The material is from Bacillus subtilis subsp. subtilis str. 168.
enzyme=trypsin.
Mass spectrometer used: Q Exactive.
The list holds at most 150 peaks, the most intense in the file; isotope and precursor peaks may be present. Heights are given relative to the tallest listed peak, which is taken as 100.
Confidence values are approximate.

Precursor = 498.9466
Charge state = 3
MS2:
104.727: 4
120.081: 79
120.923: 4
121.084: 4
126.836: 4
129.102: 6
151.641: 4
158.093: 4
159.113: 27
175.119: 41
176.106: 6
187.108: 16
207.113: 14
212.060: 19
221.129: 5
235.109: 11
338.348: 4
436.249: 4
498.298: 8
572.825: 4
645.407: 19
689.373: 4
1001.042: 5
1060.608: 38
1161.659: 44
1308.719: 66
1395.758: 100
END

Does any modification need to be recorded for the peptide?
No reportable modification.

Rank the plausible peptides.
* VSFTGAMRPFLIR (secure, 99%)

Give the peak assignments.
- 175.12: y1
- 645.41: y5
- 1060.61: y9
- 1161.66: y10
- 1308.72: y11
- 1395.76: y12
- 187.11: b2
- 158.09: y1-NH3
- 572.83: y10-NH3^2+
- 689.37: y12-H2O^2+
- 159.11: a2
- 207.11: int. SF-CO
- 235.11: int. SF
- 120.08: imm F
- 121.08: imm F isotope

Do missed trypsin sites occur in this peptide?
Count: 0.

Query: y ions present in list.
y1, y5, y9, y10, y11 and y12.

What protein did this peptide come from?
Beta sliding clamp (dnaN, P05649), residues 349 to 361.